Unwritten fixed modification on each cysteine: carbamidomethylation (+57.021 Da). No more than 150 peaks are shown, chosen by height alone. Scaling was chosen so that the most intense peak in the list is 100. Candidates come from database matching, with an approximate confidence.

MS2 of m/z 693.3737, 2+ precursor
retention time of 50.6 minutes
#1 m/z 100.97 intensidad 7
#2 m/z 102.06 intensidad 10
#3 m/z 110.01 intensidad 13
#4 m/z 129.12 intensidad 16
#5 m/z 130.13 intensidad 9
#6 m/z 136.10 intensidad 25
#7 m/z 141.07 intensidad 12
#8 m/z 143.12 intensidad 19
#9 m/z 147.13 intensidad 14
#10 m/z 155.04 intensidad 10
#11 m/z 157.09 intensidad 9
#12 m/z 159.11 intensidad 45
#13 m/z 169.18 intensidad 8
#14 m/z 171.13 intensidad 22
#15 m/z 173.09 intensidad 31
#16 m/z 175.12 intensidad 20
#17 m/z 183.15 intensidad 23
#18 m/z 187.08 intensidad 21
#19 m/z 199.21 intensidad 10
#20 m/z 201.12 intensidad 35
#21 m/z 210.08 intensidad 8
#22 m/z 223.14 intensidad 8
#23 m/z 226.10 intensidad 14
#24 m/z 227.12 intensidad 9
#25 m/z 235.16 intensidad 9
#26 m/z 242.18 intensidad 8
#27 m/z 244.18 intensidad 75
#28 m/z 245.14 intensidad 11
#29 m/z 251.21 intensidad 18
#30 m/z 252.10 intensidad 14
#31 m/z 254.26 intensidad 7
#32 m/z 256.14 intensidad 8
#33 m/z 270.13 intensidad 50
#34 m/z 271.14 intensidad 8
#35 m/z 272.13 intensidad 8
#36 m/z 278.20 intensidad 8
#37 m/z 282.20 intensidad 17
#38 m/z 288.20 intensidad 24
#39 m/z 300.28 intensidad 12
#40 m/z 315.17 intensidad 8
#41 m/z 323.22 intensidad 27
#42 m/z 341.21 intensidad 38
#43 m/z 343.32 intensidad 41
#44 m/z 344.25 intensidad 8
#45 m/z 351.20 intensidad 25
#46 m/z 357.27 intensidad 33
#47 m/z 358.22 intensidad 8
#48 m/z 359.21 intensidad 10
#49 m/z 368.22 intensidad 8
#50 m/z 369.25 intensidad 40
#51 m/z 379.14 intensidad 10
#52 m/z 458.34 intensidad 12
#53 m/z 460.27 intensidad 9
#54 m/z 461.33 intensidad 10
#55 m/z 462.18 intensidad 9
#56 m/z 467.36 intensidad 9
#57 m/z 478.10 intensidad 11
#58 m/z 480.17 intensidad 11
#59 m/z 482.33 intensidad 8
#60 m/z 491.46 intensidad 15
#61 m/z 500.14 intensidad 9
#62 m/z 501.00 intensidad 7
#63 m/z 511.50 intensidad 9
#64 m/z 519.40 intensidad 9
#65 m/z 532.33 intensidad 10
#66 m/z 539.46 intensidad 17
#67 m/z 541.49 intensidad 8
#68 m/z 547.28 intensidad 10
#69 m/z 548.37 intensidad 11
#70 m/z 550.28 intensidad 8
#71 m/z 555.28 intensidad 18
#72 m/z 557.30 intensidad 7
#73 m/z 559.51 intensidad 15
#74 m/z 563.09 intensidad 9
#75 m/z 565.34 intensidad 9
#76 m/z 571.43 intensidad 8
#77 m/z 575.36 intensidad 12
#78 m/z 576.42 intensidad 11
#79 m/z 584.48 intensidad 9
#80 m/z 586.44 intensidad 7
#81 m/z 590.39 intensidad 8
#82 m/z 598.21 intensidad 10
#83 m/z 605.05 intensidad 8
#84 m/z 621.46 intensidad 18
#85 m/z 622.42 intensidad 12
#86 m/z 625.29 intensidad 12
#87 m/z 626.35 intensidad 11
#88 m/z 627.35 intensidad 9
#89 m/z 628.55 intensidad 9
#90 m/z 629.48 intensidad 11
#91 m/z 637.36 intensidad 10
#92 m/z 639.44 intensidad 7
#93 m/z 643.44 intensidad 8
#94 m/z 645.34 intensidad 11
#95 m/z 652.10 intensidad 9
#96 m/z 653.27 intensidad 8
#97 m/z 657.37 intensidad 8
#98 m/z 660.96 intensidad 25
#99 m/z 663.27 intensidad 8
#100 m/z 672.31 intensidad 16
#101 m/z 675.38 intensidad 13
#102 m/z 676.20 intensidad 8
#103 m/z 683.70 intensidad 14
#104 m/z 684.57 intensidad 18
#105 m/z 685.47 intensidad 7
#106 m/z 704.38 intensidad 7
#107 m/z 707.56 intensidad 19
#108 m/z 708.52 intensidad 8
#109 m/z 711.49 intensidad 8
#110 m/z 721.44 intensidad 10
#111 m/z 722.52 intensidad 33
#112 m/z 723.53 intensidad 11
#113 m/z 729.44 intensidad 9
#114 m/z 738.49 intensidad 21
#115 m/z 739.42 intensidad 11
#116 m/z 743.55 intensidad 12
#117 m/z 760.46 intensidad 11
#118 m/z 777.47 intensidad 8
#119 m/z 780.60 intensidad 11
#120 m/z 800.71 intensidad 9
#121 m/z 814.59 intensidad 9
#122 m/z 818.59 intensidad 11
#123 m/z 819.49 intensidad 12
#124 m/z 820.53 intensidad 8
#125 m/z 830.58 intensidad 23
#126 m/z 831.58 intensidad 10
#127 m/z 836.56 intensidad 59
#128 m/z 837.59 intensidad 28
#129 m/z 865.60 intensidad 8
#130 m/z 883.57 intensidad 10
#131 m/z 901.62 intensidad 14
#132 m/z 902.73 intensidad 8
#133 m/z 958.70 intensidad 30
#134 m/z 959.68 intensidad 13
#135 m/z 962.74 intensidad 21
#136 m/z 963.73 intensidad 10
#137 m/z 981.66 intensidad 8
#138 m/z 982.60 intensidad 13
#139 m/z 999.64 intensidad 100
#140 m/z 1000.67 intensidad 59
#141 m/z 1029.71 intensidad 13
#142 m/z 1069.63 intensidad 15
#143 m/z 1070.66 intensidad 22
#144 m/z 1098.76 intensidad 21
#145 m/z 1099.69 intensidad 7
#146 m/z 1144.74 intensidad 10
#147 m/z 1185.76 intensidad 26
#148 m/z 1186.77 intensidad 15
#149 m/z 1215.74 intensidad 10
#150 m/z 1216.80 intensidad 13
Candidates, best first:
  AVADAGASAIVAVDR	0.90
Chemical formula: C58H100N18O21; Calculated monoisotopic mass: 1384.7310 Da; From protein: NUP210 Ig-like domain-containing protein (TGME49_297745, S8GJZ6); Organism: Toxoplasma gondii
Marked peaks:
- 175.12: y1
- 460.27: y4
- 559.51: y5
- 672.31: y6
- 743.55: y7
- 830.58: y8
- 901.62: y9
- 958.70: y10
- 1029.71: y11
- 1144.74: y12
- 1215.74: y13
- 171.13: b2
- 242.18: b3
- 357.27: b4
- 643.44: b8
- 467.36: b6-H2O
- 625.29: b8-H2O
- 143.12: a2
- 684.57: p-H2O++
- 358.22: b4 M+1
- 831.58: y8 M+1
- 902.73: y9 M+1
- 959.68: y10 M+1

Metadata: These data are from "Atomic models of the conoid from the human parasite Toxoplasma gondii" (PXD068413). The sample derives from Toxoplasma gondii. Digested with trypsin. Spectra were acquired on Orbitrap Eclipse. Fragment m/z values are accurate only to about 0.5.